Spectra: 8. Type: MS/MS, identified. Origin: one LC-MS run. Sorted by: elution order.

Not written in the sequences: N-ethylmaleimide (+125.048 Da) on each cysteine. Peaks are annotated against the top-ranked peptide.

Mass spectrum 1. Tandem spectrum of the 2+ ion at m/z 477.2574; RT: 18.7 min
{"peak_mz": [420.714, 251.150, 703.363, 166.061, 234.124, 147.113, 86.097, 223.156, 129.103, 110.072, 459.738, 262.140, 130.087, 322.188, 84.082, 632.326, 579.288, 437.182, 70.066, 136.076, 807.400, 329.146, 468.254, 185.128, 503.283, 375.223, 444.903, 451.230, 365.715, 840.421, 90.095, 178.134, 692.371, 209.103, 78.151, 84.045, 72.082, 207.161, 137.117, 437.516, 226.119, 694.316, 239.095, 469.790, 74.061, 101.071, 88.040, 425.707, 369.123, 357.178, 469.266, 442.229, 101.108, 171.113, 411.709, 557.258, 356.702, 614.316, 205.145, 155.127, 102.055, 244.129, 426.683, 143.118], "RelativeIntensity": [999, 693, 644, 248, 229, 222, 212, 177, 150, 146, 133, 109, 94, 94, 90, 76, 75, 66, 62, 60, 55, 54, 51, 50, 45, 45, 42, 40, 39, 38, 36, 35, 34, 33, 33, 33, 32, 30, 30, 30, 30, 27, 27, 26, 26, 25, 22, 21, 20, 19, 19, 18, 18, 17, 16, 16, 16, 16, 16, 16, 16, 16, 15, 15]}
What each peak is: E-H2O immonium at 84.045, K-NH3 immonium at 84.082, L/I immonium at 86.097, D immonium at 88.040, Q immonium at 101.071, K immonium at 101.108, E immonium at 102.055, H immonium at 110.072, y1-H2O at 129.103, y1-NH3 at 130.087, y1 at 147.113, int HA at 209.103, a2 at 223.156, b4(2+) at 226.119, y2-H2O at 244.129, b2 at 251.150, y2 at 262.140, b3 at 322.188, int AEQ at 329.146, int QLD at 357.178, y3 at 375.223, y7-H2O(2+) at 411.709, y7(2+) at 420.714, int AEQL at 442.229, b4 at 451.230, precursor-H2O(2+) at 468.254, y4 at 503.283, b5 at 579.288, y5-H2O at 614.316, y5 at 632.326, b6 at 692.371, y6 at 703.363, b7 at 807.400, y7 at 840.421
Proposed sequence: LHAEQLDK
Match confidence: very high
Other possibilities: none

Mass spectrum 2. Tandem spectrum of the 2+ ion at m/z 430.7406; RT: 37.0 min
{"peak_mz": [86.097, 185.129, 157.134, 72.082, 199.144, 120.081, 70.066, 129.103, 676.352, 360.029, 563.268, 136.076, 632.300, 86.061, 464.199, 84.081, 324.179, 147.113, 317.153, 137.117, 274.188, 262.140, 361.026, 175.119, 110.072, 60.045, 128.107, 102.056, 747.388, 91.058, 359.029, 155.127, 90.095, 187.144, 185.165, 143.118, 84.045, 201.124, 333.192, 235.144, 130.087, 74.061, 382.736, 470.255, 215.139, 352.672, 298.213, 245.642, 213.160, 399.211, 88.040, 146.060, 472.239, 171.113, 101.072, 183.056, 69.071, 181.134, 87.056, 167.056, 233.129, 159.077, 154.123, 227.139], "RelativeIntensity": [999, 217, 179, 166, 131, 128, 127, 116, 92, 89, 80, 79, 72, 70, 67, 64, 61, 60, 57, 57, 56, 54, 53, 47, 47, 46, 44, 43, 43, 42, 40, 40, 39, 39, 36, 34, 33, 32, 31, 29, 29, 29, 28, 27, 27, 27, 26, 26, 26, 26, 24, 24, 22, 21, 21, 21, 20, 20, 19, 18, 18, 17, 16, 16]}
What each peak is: S immonium at 60.045, V immonium at 72.082, K-NH3 immonium at 84.081, L/I immonium at 86.097, D immonium at 88.040, y1-H2O at 129.103, y1-NH3 at 130.087, y1 at 147.113, a2 at 157.134, b2 at 185.129, int IV-CO at 185.165, int IV at 213.160, y2 at 262.140, b3 at 298.213, y4 at 464.199, y5 at 563.268, y6 at 676.352, y7 at 747.388
Proposed sequence: IAIVSDDK
Match confidence: very high
Other possibilities: none

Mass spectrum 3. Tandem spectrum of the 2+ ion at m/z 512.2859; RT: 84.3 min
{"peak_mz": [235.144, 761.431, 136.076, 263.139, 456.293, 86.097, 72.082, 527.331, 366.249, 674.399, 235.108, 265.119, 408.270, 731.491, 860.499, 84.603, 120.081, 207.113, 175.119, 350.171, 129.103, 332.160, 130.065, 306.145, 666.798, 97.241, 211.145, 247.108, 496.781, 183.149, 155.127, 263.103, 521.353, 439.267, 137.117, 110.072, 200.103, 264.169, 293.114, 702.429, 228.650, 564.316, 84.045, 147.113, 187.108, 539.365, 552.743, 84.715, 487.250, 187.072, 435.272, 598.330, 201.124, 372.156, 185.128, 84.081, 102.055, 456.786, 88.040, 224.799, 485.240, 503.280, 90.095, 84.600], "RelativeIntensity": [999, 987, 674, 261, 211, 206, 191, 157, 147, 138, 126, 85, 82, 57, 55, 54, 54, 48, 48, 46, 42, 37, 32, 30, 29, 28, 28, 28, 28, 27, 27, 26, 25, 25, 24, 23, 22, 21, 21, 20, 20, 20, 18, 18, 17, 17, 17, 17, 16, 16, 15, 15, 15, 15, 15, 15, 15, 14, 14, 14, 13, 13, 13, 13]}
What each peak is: V immonium at 72.082, L/I immonium at 86.097, F immonium at 120.081, Y immonium at 136.076, y1 at 175.119, int AL at 185.128, int VS at 187.108, int SF-CO at 207.113, y4(2+) at 228.650, int SF at 235.108, a2 at 235.144, b2 at 263.139, y5(2+) at 264.169, int SFA at 306.145, b3-H2O at 332.160, b3 at 350.171, y4-NH3 at 439.267, y4 at 456.293, precursor-H2O(2+) at 503.280, y5 at 527.331, y6 at 674.399, y7 at 761.431, y8 at 860.499
Proposed sequence: YVSFAPALR
Match confidence: very high
Other possibilities: none

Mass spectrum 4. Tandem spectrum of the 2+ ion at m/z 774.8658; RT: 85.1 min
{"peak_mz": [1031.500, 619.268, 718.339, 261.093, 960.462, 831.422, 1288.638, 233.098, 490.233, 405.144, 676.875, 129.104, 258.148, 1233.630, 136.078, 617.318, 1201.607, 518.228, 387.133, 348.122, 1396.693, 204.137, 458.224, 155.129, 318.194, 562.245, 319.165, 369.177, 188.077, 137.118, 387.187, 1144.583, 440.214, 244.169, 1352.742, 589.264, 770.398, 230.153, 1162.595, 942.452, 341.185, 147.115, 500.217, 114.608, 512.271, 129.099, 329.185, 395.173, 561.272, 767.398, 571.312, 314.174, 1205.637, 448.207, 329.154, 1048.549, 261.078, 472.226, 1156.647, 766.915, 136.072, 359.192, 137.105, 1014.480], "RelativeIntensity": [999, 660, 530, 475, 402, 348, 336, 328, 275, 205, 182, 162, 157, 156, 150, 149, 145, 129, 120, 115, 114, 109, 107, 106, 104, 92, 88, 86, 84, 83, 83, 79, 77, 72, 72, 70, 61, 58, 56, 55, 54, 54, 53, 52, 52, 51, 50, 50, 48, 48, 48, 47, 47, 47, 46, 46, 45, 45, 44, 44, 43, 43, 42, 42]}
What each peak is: y1 at 147.115, y2 at 204.137, a2 at 233.098, b2 at 261.093, y3 at 319.165, b3 at 348.122, b4-H2O at 387.133, int ESGI at 387.187, b4 at 405.144, y4 at 448.207, y9-NH3(2+) at 472.226, a5 at 490.233, b5-H2O at 500.217, b5 at 518.228, a6 at 561.272, y5 at 562.245, b6 at 589.264, y6 at 619.268, y7 at 718.339, y8 at 831.422, y9-H2O at 942.452, y9 at 960.462, y10-NH3 at 1014.480, y10 at 1031.500, y11 at 1144.583, y12 at 1201.607, y13 at 1288.638
Proposed sequence: MESGIAEIVGNEDGK
Match confidence: very high
Other possibilities: none

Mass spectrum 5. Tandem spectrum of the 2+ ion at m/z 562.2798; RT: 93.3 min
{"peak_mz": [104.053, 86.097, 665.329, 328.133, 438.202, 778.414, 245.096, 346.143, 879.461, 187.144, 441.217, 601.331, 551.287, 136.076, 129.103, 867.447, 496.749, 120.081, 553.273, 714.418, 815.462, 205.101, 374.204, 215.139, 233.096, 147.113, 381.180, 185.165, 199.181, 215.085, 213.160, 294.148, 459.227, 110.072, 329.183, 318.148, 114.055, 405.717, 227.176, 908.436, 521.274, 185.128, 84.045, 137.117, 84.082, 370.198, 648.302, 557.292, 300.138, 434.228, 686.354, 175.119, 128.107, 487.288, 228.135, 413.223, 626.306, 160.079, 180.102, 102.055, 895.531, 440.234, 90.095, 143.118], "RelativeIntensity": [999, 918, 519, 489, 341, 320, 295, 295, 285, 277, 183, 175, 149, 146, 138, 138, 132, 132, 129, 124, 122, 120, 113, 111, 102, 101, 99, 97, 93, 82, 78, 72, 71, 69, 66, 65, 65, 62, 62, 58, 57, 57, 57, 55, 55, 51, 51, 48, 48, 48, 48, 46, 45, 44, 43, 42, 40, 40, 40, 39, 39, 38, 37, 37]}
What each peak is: K-NH3 immonium at 84.082, L/I immonium at 86.097, M immonium at 104.053, b1 at 114.055, y1-H2O at 129.103, y1 at 147.113, int TL-CO at 187.144, int MT-CO at 205.101, int MT-H2O at 215.085, int TL at 215.139, int LN at 228.135, int MT at 233.096, b2 at 245.096, y2 at 294.148, a3 at 318.148, b3-H2O at 328.133, int TLN at 329.183, b3 at 346.143, y4-CH4SO at 374.204, y3 at 381.180, y4 at 438.202, y8(2+) at 440.234, b4-H2O at 441.217, b4 at 459.227, y5-CH4SO at 487.288, y9-H2O(2+) at 496.749, y5 at 551.287, precursor-H2O(2+) at 553.273, y6-CH4SO at 601.331, y6-NH3 at 648.302, y6 at 665.329, b6 at 686.354, y7-CH4SO at 714.418, y7 at 778.414, y8-CH4SO at 815.462, y8 at 879.461
Proposed sequence: (ac)-AMTLNIGSM(ox)K
Match confidence: very high
Other possibilities: none

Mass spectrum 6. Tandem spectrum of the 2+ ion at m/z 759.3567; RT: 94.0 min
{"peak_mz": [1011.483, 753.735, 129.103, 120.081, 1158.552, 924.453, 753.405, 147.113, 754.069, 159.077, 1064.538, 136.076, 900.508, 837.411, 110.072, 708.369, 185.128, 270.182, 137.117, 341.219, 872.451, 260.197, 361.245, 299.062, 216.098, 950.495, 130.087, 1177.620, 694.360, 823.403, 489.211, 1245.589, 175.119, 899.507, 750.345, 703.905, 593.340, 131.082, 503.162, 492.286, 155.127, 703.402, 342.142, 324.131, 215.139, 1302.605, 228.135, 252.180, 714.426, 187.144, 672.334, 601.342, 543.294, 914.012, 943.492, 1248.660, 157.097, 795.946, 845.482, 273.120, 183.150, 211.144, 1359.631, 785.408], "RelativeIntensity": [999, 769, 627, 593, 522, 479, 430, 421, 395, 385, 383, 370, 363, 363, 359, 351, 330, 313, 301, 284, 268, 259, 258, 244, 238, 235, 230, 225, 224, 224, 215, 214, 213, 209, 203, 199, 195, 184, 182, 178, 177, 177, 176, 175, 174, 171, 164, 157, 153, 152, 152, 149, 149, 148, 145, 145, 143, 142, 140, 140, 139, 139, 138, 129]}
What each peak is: F immonium at 120.081, y1-H2O at 129.103, y1-NH3 at 130.087, a2 at 131.082, y1 at 147.113, b2 at 159.077, b3 at 216.098, y2 at 260.197, b4 at 273.120, b5-H2O at 342.142, y3 at 361.245, b6-H2O at 489.211, y5 at 694.360, precursor-H2O(2+) at 750.345, y6 at 823.403, y7 at 924.453, y8 at 1011.483, y9 at 1158.552, y10 at 1245.589, y11 at 1302.605, y12 at 1359.631
Proposed sequence: TGGGSFSTEWM(ox)TLK
Match confidence: high
Other possibilities: none

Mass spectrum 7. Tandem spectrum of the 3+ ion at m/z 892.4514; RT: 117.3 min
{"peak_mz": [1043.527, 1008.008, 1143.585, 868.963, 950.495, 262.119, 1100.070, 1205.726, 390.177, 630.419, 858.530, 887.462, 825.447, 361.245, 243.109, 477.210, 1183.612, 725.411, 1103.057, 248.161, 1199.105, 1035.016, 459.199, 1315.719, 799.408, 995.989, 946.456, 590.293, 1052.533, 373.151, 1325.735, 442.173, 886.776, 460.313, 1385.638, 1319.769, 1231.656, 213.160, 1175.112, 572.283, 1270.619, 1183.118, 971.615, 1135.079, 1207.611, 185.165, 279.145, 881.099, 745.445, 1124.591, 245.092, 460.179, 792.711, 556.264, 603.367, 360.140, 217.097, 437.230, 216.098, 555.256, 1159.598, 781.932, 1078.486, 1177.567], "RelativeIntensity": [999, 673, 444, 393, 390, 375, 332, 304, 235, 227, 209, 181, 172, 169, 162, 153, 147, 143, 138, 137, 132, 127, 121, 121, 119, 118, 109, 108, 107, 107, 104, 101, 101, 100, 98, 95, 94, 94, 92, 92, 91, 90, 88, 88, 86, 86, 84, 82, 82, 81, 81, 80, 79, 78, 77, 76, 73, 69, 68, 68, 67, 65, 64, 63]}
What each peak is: int IV-CO at 185.165, int IV at 213.160, int QS at 216.098, int NQ at 243.109, b2-NH3 at 245.092, y2 at 248.161, b2 at 262.119, y3 at 361.245, b3-NH3 at 373.151, b3 at 390.177, b4-H2O at 459.199, b4-NH3 at 460.179, y4 at 460.313, b4 at 477.210, b5-H2O at 572.283, b5 at 590.293, y11(2+) at 603.367, y6 at 630.419, y7 at 745.445, y14(2+) at 781.932, y15(2+) at 825.447, y8 at 858.530, y16(2+) at 868.963, precursor-NH3(3+) at 886.776, y17(2+) at 950.495, y9 at 971.615, y18(2+) at 1008.008, y19-NH3(2+) at 1035.016, y19(2+) at 1043.527, y20(2+) at 1100.070, y21-NH3(2+) at 1135.079, y21(2+) at 1143.585, y22-NH3(2+) at 1199.105, y11 at 1205.726, y22(2+) at 1207.611, y12 at 1319.769
Proposed sequence: FNQSLADYSSNENPHIIDGIVLTK
Match confidence: very high
Other possibilities: none

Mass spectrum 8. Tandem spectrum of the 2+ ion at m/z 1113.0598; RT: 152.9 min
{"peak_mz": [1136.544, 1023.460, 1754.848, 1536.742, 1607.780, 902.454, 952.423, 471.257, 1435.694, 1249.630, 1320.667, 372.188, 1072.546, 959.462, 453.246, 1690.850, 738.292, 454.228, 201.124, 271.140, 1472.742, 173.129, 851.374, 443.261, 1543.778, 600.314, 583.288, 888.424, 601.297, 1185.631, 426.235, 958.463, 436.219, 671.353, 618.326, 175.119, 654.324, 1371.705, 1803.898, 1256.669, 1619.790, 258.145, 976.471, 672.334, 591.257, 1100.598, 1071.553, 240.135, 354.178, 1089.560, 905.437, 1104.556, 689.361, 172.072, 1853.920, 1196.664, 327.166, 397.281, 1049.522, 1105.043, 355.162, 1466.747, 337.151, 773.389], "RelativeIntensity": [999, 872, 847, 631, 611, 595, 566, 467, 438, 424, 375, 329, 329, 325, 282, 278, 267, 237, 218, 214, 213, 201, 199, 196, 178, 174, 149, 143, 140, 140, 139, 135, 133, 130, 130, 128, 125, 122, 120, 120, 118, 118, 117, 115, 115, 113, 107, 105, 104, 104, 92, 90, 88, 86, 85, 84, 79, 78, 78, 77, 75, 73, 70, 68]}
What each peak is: int GN at 172.072, a2 at 173.129, y1 at 175.119, b2 at 201.124, b3-H2O at 240.135, b3 at 258.145, int VGN at 271.140, b4-H2O at 354.178, b4-NH3 at 355.162, b4 at 372.188, a5 at 443.261, b5-H2O at 453.246, b5-NH3 at 454.228, b5 at 471.257, y4 at 591.257, b6-H2O at 600.314, b6-NH3 at 601.297, b6 at 618.326, b7-H2O at 671.353, b7-NH3 at 672.334, b7 at 689.361, y5 at 738.292, b8-NH3 at 773.389, y6 at 851.374, y7-CH4SO at 888.424, b9 at 905.437, y7 at 952.423, b10-H2O at 958.463, y8-CH4SO at 959.462, b10 at 976.471, y8 at 1023.460, b11-H2O at 1071.553, y9-CH4SO at 1072.546, b11 at 1089.560, y9 at 1136.544, y10-CH4SO at 1185.631, y10 at 1249.630, y11-CH4SO at 1256.669, y11 at 1320.667, y12-CH4SO at 1371.705, y12 at 1435.694, y13-CH4SO at 1472.742, y13 at 1536.742, y14-CH4SO at 1543.778, y14 at 1607.780, y15-CH4SO at 1690.850, y15 at 1754.848, y16 at 1853.920
Proposed sequence: TVGNVFATDAILATIM(ox)CSTR
Match confidence: high
Other possibilities: none

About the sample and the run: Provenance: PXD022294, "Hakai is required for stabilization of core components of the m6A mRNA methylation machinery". Organism(s): Drosophila melanogaster. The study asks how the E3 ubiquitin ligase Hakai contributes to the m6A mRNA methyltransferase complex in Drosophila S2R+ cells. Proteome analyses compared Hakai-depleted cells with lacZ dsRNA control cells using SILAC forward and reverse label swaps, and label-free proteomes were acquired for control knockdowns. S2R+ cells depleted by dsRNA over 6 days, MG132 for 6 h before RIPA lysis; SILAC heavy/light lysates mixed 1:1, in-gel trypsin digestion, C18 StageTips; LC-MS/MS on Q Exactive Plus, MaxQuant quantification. Experimental condition: strain: S2R+; material: cells; silac mix: Hakai knockdown (heavy) vs lacZ control knockdown (light), forward. Peptides were produced with trypsin as the protease. MS/MS on Q Exactive Plus, fragmentation by HCD.